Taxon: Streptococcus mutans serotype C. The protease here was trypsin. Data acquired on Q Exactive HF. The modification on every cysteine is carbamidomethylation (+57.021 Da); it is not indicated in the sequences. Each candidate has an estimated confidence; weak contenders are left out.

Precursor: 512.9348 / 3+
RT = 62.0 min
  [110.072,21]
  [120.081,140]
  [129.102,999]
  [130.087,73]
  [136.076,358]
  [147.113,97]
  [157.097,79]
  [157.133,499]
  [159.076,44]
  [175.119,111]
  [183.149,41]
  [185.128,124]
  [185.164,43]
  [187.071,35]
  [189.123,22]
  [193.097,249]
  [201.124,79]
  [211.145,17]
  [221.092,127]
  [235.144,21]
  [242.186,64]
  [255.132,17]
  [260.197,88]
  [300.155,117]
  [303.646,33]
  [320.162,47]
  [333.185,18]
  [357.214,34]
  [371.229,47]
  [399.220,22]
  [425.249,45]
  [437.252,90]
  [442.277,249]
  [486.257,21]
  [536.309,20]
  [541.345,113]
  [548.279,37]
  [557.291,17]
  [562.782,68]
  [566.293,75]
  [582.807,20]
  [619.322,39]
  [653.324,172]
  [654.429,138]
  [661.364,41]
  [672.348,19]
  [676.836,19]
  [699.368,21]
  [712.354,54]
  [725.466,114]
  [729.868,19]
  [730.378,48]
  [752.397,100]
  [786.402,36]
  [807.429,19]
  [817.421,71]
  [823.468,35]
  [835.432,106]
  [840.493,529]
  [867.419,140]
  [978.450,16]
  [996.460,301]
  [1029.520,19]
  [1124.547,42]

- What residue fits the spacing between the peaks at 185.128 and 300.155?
  The gap equals 115.027 and corresponds to aspartate (D), which has a residue mass of 115.027.

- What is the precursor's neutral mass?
  Evaluating 3 × (m/z − 1.00728) gives 1535.783 Da.

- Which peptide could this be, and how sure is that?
  1) IADLKEDVSEYVR [99%]

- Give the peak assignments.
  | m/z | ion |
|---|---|
| 136.076 | Y immonium |
| 157.133 | a2 |
| 175.119 | y1 |
| 185.128 | b2 |
| 300.155 | b3 |
| 357.214 | internal DLK |
| 371.229 | internal LKE |
| 437.252 | y3 |
| 486.257 | b9²⁺ |
| 548.279 | y4-H2O |
| 562.782 | y9²⁺ |
| 566.293 | y4 |
| 619.322 | y10²⁺ |
| 653.324 | y5 |
| 676.836 | y11²⁺ |
| 712.354 | y12²⁺ |
| 752.397 | y6 |
| 867.419 | y7 |
| 978.450 | y8-H2O |
| 996.460 | y8 |
| 1124.547 | y9 |

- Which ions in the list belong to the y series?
  y1, y3, y4, y5, y6, y7, y8, y9, y10, y11 and y12.